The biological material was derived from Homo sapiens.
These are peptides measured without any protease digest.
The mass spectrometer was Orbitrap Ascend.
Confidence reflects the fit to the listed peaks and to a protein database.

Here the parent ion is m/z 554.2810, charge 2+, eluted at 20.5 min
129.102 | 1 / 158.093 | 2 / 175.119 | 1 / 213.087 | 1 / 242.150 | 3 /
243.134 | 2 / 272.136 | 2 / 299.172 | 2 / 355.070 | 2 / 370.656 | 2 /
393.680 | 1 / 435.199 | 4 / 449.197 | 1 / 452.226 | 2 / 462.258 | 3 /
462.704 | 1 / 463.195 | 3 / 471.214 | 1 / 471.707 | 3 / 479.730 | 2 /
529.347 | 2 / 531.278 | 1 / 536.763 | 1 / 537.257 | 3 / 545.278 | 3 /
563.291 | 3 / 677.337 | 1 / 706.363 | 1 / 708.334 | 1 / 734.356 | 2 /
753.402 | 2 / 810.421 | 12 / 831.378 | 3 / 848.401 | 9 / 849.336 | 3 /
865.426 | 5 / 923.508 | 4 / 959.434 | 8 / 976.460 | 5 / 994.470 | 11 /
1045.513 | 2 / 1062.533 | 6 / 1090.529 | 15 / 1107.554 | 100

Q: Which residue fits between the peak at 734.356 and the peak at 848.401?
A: Gap 114.045: asparagine (N), residue mass 114.043.

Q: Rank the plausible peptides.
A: RDYKNGNQL
Assignment confidence: firm

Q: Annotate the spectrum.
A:
m/z 1107.554: parent
m/z 848.401: b7
m/z 959.434: b8-NH3
m/z 976.460: b8
m/z 435.199: b3
m/z 831.378: b7-NH3
m/z 563.291: b4
m/z 242.150: y2-H2O
m/z 272.136: b2
m/z 243.134: y2-NH3
m/z 734.356: b6
m/z 479.730: b8-H2O++
m/z 677.337: b5
m/z 706.363: a6
Probably mixed in: NAIGGGGIGHQK/2 at m/z 554.80, with b3 299.172, y8 753.402, y9 810.421, y10 923.508